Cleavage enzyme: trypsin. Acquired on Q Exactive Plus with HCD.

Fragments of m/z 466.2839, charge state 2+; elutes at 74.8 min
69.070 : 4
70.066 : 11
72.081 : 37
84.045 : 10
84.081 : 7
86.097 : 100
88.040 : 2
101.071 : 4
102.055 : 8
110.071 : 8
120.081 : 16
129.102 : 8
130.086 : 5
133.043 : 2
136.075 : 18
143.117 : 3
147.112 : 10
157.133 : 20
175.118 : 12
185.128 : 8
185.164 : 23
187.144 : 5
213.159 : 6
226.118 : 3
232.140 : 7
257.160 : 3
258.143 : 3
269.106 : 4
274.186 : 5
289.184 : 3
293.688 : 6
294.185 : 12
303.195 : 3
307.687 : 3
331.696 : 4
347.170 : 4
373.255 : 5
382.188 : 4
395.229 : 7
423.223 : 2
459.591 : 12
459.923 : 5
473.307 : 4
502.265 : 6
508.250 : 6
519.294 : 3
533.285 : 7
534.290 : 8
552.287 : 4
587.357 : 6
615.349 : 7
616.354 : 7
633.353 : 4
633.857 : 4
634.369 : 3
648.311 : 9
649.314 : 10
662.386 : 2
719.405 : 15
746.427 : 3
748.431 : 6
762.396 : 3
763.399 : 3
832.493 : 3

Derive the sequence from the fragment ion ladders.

The precursor's neutral mass is 930.553 Da, given m/z 466.2839 and charge 2+.

y ions in order from the C-terminus, measured from water plus a proton (19.018):
y1 147.112: +128.094 = K
y2 294.185: +147.073 = F
y3 395.229: +101.044 = T
y? 662.386: +267.157 = a stretch that the mass alone does not identify
y? 719.405: +57.019 = G
y? 832.493: +113.088 = L/I
Final y -> MH+: 99.07 = V

The steps fix VLG(267.157 Da)TFK, where a mass stands for residues that they leave open. Each L may be isoleucine.

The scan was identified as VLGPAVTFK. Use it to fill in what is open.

PAV accounts for the 267.157 gap (calc. 267.158).
Total: 930.554 Da calculated, 930.553 Da from the precursor.

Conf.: secure, 99%
Ion assignments:
70.066	imm(P)
72.081	imm(V)
84.081	imm(K-NH3)
86.097	imm(L/I)
120.081	imm(F)
129.102	y1-H2O
130.086	y1-NH3
147.112	y1
185.164	a2
213.159	b2
226.118	internal-GPA
294.185	y2
331.696	y6++
395.229	y3
662.386	y6
719.405	y7
832.493	y8